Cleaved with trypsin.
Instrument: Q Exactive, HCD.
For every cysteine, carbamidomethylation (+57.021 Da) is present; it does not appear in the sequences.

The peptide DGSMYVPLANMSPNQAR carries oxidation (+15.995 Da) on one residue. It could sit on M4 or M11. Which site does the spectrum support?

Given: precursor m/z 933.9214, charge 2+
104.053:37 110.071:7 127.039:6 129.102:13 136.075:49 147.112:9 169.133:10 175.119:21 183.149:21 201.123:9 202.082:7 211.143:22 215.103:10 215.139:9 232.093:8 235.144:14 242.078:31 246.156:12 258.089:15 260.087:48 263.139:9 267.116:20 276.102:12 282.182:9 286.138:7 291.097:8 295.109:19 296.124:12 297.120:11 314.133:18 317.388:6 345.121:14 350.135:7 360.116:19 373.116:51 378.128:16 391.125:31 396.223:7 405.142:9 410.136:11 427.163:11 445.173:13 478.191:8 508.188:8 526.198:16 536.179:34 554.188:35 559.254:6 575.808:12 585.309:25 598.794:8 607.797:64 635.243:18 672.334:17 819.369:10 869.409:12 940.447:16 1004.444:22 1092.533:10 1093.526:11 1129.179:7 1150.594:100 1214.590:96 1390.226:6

The site that agrees with b5 at 554.188, y11++ at 607.797 and y11 at 1214.590 is M11 and not M4. The position is M11, as in DGSMYVPLANM(ox)SPNQAR.

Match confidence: 0.99
Peak labels:
mz,ion
104.053,imm(M)
136.075,imm(Y)
175.119,y1
183.149,int(PL-CO)
211.143,int(PL)
232.093,a3
235.144,int(YV-CO)
242.078,b3-H2O
246.156,y2
258.089,int(GSM-H2O)
260.087,b3
263.139,int(YV)
267.116,int(MY-CO)
276.102,int(GSM)
282.182,int(PLA)
295.109,int(MY)
373.116,b4-H2O
391.125,b4
396.223,int(PLAN)
536.179,b5-H2O
554.188,b5
585.309,y5
598.794,y11-H2O++
607.797,y11++
635.243,b6-H2O
672.334,y6
819.369,y7
1004.444,y9
1150.594,y11-CH4SO
1214.590,y11